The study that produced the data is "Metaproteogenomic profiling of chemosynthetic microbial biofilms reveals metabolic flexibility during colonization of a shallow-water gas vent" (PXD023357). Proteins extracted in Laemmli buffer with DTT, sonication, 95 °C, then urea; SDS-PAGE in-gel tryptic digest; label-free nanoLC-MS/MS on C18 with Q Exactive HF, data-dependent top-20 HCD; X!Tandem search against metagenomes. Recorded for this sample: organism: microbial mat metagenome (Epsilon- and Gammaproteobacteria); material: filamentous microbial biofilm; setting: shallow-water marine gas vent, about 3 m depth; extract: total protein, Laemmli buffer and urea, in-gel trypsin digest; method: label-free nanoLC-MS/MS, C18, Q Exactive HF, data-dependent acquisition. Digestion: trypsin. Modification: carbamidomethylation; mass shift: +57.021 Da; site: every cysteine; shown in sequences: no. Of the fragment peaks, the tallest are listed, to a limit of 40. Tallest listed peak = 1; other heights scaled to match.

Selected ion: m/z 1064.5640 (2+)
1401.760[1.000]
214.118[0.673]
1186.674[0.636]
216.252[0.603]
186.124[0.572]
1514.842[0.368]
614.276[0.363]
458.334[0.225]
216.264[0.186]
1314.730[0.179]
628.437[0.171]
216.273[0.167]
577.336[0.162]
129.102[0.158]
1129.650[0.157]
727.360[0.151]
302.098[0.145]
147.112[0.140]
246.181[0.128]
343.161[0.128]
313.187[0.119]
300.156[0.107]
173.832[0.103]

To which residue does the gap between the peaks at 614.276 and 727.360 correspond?
With a residue mass of 113.084, leucine or isoleucine (L/I) matches the gap of 113.084.

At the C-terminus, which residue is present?
It is lysine (K).

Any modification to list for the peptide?
None.

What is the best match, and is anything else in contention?
  NVVDDALSQGGESIDAVLVVK	0.99

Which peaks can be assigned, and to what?
147.112,y1
246.181,y2
458.334,y4
628.437,y6
1129.650,y11
1186.674,y12
1314.730,y13
1401.760,y14
1514.842,y15
214.118,b2
313.187,b3
614.276,b6
727.360,b7
129.102,y1-H2O
186.124,a2
300.156,internal-DAL
302.098,internal-DDA

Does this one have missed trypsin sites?
No site was missed.

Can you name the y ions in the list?
y1, y2, y4, y6, y11, y12, y13, y14 and y15.

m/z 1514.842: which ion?
The peak at m/z 1514.842 is the ion y15, which here means the last 15 residues (LSQGGESIDAVLVVK), charge 1+.

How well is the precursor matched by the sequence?
We calculate m/z 1064.5602, so the error is +3.5 ppm.